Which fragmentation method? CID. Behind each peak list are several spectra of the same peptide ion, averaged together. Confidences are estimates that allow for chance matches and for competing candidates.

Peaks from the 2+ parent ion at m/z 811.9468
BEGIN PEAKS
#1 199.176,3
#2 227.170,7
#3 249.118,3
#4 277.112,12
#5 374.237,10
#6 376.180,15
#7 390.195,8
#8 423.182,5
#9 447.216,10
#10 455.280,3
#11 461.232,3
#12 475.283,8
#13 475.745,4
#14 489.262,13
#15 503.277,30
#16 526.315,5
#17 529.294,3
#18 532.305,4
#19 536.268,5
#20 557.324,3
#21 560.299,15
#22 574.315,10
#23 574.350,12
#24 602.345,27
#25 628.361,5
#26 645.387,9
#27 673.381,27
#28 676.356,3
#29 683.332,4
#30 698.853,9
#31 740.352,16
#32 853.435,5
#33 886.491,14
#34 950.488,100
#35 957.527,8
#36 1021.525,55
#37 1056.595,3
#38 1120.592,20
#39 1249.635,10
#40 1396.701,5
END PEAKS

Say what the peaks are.
199.176,a2
227.170,b2
249.118,internal FE-28
277.112,internal FE
374.237,b3
376.180,internal FEV
390.195,internal LFE
423.182,y3
447.216,internal FEVA
475.283,a4
475.745,y8^2
489.262,internal LFEV
503.277,b4
536.268,y4
574.350,a5
602.345,b5
645.387,a6
673.381,b6
676.356,y6-64
683.332,y5
698.853,y12^2
740.352,y6
853.435,y7
886.491,y8-64
950.488,y8
957.527,y9-64
1021.525,y9
1056.595,y10-64
1120.592,y10
1249.635,y11
1396.701,y12

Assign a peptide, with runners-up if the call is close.
LLFEVAPLGFLM[+15.9949]EK
Assignment confidence: firm, 99%

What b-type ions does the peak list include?
b2, b3, b4, b5 and b6.

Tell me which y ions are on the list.
y3, y4, y5, y6, y7, y8, y9, y10, y11 and y12.